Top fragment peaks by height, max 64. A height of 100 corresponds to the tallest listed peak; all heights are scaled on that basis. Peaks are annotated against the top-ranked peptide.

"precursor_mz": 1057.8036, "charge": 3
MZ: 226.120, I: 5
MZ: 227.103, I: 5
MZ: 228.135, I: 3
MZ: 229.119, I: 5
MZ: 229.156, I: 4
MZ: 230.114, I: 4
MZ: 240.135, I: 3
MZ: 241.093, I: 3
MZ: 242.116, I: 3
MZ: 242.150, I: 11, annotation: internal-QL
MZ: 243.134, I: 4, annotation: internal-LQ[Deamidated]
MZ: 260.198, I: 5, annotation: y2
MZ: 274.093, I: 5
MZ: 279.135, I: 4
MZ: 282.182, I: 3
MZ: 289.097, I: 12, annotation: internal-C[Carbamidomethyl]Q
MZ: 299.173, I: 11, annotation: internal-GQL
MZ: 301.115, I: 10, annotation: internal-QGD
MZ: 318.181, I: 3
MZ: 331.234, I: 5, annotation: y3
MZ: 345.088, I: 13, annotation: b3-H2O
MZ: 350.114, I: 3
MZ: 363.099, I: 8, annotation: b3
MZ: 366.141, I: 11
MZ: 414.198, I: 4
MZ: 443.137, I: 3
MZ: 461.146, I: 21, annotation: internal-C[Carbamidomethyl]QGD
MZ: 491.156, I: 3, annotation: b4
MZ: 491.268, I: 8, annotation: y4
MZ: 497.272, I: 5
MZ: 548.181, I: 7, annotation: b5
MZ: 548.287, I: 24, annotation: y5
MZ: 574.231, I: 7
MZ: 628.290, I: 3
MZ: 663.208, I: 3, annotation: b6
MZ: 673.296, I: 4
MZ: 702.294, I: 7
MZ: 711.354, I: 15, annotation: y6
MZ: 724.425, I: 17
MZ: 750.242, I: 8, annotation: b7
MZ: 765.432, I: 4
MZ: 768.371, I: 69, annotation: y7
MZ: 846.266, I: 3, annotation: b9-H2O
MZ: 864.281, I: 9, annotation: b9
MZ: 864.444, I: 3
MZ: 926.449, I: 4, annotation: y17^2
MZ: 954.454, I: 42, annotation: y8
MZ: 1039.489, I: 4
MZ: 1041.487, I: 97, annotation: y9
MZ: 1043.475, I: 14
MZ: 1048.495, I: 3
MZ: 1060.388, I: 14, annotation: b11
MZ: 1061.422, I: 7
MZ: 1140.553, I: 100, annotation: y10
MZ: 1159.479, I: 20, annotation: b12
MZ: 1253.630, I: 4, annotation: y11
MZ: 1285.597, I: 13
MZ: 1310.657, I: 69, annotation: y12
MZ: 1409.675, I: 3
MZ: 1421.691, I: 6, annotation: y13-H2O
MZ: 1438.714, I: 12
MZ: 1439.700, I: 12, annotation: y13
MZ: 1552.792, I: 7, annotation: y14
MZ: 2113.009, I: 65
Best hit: DSC[Carbamidomethyl]QGDSGGPVVC[Carbamidomethyl]NGQLQ[Deamidated]GIVSWGYGC[Carbamidomethyl]ALK as its M+1 isotope
Match probability: 50%
Also possible: DSC[Carbamidomethyl]QGDSGGPVVC[Carbamidomethyl]N[Deamidated]GQLQGIVSWGYGC[Carbamidomethyl]ALK as its M+1 isotope [35%]

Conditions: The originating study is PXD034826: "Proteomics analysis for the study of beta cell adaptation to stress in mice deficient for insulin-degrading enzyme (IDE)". Derived from Mus musculus. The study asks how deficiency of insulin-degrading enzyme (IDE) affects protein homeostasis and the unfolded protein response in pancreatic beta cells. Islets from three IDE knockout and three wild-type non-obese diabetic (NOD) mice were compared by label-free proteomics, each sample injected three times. Protein digestion was performed with trypsin. Acquired on timsTOF. Fragment peaks have been charge-reduced to 1+ wherever their charge could be determined.